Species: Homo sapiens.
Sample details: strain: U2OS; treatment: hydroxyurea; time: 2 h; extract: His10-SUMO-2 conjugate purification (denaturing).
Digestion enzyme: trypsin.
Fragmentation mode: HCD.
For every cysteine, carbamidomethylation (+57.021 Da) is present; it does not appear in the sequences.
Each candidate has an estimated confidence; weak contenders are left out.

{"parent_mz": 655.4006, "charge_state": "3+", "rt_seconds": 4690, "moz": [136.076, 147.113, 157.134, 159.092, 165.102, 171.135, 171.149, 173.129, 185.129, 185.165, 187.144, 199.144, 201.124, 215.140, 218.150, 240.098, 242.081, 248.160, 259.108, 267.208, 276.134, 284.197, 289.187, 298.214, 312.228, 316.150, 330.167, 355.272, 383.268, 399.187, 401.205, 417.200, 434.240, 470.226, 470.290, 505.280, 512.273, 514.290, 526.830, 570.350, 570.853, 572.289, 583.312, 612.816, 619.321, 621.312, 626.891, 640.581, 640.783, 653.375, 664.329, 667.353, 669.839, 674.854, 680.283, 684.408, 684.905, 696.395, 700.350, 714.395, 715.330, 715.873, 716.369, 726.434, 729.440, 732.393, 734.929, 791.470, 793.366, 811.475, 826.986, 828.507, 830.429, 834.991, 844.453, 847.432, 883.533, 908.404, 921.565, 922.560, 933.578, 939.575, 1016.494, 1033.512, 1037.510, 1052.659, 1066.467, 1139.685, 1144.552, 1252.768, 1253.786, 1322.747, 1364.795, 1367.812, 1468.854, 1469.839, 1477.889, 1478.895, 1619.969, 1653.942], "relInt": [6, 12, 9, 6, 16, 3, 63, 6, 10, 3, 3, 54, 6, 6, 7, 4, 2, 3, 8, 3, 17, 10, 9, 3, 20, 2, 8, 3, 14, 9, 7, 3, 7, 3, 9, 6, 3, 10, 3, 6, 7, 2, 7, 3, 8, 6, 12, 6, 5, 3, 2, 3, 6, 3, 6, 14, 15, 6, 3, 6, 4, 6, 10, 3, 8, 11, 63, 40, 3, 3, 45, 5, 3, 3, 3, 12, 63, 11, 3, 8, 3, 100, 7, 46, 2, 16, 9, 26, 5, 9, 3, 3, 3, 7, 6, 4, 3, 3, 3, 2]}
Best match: VVLAITDLSLPLGRQVAAK
Assignment confidence: confident
Formula: C89H158N24O25
Monoisotopic mass: 1963.1830 Da
Error: -1.5 ppm
Protein: Mediator of RNA polymerase II transcription subunit 24 (MED24, O75448)
Location: 966-984
Species: Homo sapiens
Observed mass: 1963.180 Da
Marked peaks: 147.113 (y1), 157.134 (int LA-CO), 171.149 (a2), 185.129 (int LA), 187.144 (int IT-CO), 199.144 (b2), 201.124 (y2-NH3), 215.140 (int IT), 218.150 (y2), 284.197 (int VLA), 289.187 (y3), 298.214 (int LAI), 312.228 (b3), 316.150 (int DLS), 330.167 (int ITD), 355.272 (a4), 383.268 (b4), 401.205 (int AITD), 417.200 (int TDLS), 470.290 (y9++), 526.830 (y10++), 570.350 (y11++), 570.853 (y11++ M+1), 626.891 (y12++), 684.408 (y13++), 684.905 (y13++ M+1), 729.440 (y7), 734.929 (y14++), 791.470 (y15++), 826.986 (y16++), 883.533 (y17++), 922.560 (y9-NH3), 939.575 (y9), 1052.659 (y10), 1139.685 (y11), 1252.768 (y12), 1367.812 (y13), 1468.854 (y14)